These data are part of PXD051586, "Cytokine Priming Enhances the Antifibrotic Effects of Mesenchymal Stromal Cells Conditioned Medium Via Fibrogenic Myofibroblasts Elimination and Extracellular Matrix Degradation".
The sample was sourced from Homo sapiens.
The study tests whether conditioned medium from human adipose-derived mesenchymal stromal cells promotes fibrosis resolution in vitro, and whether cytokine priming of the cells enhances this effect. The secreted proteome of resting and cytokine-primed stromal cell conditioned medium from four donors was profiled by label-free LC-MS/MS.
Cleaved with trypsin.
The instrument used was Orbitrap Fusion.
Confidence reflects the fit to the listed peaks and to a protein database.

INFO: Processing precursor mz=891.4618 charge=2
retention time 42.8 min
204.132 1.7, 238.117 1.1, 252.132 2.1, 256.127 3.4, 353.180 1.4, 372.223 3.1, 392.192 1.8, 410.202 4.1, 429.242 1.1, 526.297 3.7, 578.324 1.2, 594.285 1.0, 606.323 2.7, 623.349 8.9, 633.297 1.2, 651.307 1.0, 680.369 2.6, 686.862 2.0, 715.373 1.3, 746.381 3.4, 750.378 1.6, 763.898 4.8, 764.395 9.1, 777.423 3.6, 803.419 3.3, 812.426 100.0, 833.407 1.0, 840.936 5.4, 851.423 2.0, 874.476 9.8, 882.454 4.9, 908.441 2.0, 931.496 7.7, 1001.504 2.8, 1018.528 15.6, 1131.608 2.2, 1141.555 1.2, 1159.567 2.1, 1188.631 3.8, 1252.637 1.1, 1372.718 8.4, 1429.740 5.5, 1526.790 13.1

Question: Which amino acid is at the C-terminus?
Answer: K (lysine).

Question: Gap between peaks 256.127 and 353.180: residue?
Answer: A difference of 97.053 is observed; it matches proline (P), residue mass 97.053.

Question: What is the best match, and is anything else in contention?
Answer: TGPPGPSGISGPPGPPGPAGK
How sure: 0.99

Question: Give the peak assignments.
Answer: y2 at 204.132, b3-H2O at 238.117, internal-GPP at 252.132, b3 at 256.127, b4 at 353.180, y4 at 372.223, b5-H2O at 392.192, b5 at 410.202, y5 at 429.242, y6 at 526.297, b7 at 594.285, y7-NH3 at 606.323, y7 at 623.349, b8-H2O at 633.297, b8 at 651.307, y8 at 680.369, y16++ at 686.862, y17++ at 715.373, b9-H2O at 746.381, y18++ at 763.898, b9 at 764.395, y9 at 777.423, y19-H2O++ at 803.419, y19++ at 812.426, b10-H2O at 833.407, y20++ at 840.936, b10 at 851.423, y10 at 874.476, parent-H2O++ at 882.454, b11 at 908.441, y11 at 931.496, y12-NH3 at 1001.504, y12 at 1018.528, y13 at 1131.608, b14-H2O at 1141.555, b14 at 1159.567, y14 at 1188.631, y16 at 1372.718, y17 at 1429.740, y18 at 1526.790